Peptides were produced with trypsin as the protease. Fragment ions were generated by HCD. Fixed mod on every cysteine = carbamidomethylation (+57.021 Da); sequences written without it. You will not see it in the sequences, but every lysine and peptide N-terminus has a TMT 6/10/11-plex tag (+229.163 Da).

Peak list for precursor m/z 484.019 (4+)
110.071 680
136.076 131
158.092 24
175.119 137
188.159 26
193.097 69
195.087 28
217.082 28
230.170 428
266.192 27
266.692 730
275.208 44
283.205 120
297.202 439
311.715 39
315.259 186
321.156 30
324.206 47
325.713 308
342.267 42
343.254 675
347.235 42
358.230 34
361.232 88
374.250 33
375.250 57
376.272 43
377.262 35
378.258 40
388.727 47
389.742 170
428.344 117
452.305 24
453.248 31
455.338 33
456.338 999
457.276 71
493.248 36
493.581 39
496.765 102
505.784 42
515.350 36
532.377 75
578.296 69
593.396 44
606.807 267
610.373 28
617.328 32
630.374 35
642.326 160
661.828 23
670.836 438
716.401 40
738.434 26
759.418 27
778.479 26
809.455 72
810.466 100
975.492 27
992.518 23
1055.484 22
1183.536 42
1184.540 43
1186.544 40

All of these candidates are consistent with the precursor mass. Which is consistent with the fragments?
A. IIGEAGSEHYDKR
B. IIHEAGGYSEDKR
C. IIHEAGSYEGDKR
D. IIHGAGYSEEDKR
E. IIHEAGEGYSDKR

Final answer: D, IIHGAGYSEEDKR. Matched b and y ions by option: 8 for A, 11 for B, 10 for C, 21 for D and 10 for E.

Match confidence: 99%
Fragment assignments: 110.071: Imm-H | 136.076: Imm-Y | 158.092: y1-17 | 175.119: y1 | 195.087: internal HG | 217.082: internal SE | 230.170: whole tag | 266.692: y2(2+) | 297.202: b3(2+) | 315.259: a1 | 324.206: y3(2+) | 325.713: b4(2+) | 343.254: b1 | 361.232: b5(2+) | 388.727: y4(2+) | 389.742: b6(2+) | 428.344: a2 | 453.248: y5(2+) | 456.338: b2 | 493.248: y11(3+) | 493.581: y11(3+) iso1 | 496.765: y6(2+) | 505.784: b8-18(2+) | 515.350: y2-17 | 532.377: y2 | 578.296: y7(2+) | 593.396: b3 | 606.807: y8(2+) | 630.374: y3-17 | 642.326: y9(2+) | 661.828: y10-18(2+) | 670.836: y10(2+) | 759.418: y4-17 | 778.479: b6 | 975.492: y6-17 | 992.518: y6